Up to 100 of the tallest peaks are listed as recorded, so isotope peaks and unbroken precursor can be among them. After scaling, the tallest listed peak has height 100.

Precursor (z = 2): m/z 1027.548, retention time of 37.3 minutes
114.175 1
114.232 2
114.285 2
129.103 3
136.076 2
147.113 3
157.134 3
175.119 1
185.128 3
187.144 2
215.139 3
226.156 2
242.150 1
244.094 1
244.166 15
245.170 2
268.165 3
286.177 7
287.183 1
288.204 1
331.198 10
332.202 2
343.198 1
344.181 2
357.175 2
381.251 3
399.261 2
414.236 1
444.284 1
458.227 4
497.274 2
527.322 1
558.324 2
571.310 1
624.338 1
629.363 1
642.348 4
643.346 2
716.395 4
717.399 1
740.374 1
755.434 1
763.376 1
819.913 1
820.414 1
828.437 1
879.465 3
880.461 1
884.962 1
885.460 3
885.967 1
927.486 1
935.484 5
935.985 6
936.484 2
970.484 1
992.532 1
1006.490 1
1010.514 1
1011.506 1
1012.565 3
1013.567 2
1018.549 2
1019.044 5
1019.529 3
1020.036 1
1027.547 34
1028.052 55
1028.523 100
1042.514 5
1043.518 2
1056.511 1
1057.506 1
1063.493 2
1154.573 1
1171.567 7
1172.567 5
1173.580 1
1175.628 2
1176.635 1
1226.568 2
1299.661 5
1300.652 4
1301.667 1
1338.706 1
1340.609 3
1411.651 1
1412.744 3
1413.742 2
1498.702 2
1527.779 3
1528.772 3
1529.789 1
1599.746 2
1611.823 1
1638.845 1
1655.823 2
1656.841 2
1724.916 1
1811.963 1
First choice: AITLQDLKEYYSANISPK
Estimated probability: 99%
Modifications: none | Elemental formula: C93H148N22O30 | Theoretical neutral mass: 2053.0732 Da | Explained intensity: 63% | Bond coverage: 16 of 17 | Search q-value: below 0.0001 | Protein's organism: Cellulophaga lytica
Fragment annotation:
y1-H2O	129.103
Imm-Y	136.076
y1	147.113
a2	157.134
b2	185.128
IT-CO internal	187.144
IT internal	215.139
y2-H2O	226.156
LQ internal	242.150
QD internal	244.094
y2	244.166
y2 isotope	245.170
b3-H2O	268.165
b3	286.177
b3 isotope	287.183
y3	331.198
y3 isotope	332.202
TLQ internal	343.198
LQD internal	357.175
b4-H2O	381.251
b4	399.261
y4	444.284
TLQD internal	458.227
b5	527.322
y5	558.324
b6-H2O	624.338
y6	629.363
b6	642.348
b6 isotope	643.346
y7	716.395
y7 isotope	717.399
b13-NH3^2	740.374
b7	755.434
y14-NH3^2	819.913
y14-NH3^2 isotope	820.414
y8	879.465
y8 isotope	880.461
y15^2	884.962
y16^2	935.484
y16^2 isotope	935.985
y16^2 2nd isotope	936.484
b9	1012.565
b9 isotope	1013.567
parent-H2O^2	1018.549
parent-NH3^2	1019.044
parent^2	1027.547
parent^2 isotope	1028.052
y9	1042.514
y9 isotope	1043.518
y10	1171.567
y10 isotope	1172.567
y10 2nd isotope	1173.580
b10	1175.628
b10 isotope	1176.635
y11	1299.661
b11	1338.706
y12	1412.744
y12 isotope	1413.742
y13	1527.779
y13 isotope	1528.772
y14	1655.823
y14 isotope	1656.841

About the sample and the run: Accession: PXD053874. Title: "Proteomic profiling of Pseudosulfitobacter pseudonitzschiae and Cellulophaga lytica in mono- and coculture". Organisms in this study: Cellulophaga lytica and Pseudosulfitobacter pseudonitzschiae. Conditions of this sample: material: cells from agar colonies; medium: RMAR agar (1.2% agar). Digestion of the proteins employed trypsin. Instrument: Orbitrap Exploris 480 (fragmentation by HCD).